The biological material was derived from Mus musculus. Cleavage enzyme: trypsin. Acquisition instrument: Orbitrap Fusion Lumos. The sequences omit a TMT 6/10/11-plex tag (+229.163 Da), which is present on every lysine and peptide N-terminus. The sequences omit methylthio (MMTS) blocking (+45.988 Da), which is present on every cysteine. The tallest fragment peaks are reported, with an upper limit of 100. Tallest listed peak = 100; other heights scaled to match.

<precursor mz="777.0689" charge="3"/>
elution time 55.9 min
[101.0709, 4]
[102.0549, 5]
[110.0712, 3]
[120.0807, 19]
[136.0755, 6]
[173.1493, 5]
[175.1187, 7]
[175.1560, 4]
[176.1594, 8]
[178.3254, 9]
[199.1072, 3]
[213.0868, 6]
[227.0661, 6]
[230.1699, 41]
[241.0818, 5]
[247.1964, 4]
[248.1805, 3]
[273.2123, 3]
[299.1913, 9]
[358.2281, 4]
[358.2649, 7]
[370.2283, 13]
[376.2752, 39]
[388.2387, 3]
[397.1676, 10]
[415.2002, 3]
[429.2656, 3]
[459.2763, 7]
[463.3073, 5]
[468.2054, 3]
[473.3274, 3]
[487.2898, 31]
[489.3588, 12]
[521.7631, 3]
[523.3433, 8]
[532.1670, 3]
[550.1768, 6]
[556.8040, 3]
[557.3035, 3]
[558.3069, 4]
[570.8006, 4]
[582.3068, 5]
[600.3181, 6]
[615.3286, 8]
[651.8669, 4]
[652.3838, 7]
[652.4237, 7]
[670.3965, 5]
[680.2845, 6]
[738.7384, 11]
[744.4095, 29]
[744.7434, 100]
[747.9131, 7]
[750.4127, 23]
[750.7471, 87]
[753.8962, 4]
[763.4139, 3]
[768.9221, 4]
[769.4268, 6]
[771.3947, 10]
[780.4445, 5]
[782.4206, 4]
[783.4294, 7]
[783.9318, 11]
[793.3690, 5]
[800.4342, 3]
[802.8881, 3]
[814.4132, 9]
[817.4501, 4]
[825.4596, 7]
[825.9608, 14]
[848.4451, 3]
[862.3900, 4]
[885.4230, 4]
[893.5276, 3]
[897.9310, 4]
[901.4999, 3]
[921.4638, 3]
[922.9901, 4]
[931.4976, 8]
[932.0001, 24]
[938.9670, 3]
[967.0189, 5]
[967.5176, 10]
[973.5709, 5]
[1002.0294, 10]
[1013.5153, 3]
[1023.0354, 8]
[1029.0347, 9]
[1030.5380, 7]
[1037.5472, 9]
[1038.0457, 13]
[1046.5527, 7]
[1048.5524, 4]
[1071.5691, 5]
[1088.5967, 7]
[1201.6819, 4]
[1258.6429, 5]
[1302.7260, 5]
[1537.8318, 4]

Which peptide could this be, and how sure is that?
S[Phospho]APDISFTIDANKQQR
Probability: 99%

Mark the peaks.
imm(Q) = 101.0709, imm(F) = 120.0807, y1 = 175.1187, cleaved tag = 230.1699, b2-H3PO4 = 370.2283, b1 = 397.1676, b2 = 468.2054, y6++ = 487.2898, b4-H3PO4 = 582.3068, y9++ = 651.8669, b4 = 680.2845, parent-H3PO4+++ = 744.4095, y11++ = 768.9221, y11++ 13C = 769.4268, parent-NH3+++ = 771.3947, b6-H3PO4 = 782.4206, b5 = 793.3690, y12++ = 825.4596, b6-H2O = 862.3900, y14-NH3++ = 922.9901, y14++ = 931.4976, y15++ = 967.0189, y15++ 13C = 967.5176, y6 = 973.5709, b8-H3PO4 = 1030.5380, y7-NH3 = 1071.5691, y7 = 1088.5967, y8 = 1201.6819, b10-H3PO4 = 1258.6429, y9 = 1302.7260